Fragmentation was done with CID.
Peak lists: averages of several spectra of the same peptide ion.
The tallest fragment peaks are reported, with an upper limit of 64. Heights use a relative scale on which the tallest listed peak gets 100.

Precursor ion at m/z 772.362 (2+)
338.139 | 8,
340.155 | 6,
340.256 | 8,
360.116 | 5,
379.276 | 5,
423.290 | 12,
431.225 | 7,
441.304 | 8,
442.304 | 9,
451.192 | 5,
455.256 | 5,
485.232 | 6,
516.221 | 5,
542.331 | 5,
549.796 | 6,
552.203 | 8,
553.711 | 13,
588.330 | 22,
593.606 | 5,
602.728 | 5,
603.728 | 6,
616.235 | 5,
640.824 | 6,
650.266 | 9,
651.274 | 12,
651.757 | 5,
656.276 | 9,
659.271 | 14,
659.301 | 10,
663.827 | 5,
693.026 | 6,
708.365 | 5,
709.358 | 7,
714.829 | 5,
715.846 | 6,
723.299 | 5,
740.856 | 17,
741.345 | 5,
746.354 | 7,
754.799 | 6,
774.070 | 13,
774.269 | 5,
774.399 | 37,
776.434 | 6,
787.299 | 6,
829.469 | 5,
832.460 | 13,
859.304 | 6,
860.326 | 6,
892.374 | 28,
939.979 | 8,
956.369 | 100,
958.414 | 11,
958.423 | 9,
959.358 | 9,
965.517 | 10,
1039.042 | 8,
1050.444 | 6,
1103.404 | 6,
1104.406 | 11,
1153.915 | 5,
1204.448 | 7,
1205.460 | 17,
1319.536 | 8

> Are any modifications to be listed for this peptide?
Yes; oxidation on M5, oxidation on M9 and oxidation on M11.

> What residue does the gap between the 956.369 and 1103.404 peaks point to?
The spacing comes out at 147.035. That corresponds to methionine (M) with oxidation, residue mass 147.035.

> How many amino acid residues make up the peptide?
Residue count: 13.

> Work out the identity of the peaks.
- y3 +M[Oxidation]ER, 451.192
- y8, 956.369
- y9 +M[Oxidation], 1103.404
- y9++, 552.203
- y10 +T, 1204.448
- y10++, 602.728
- y11++ +L, 659.271
- b3 +LIL, 340.256
- b4 +T, 441.304
- b5 +M[Oxidation], 588.330
- y8-CH4SO, 892.374
- y11-H2O++, 650.266
- b4-H2O, 423.290

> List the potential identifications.
LILTM[Oxidation]PSSM[Oxidation]SM[Oxidation]ER, probability 99%

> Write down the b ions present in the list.
b3, b4 and b5.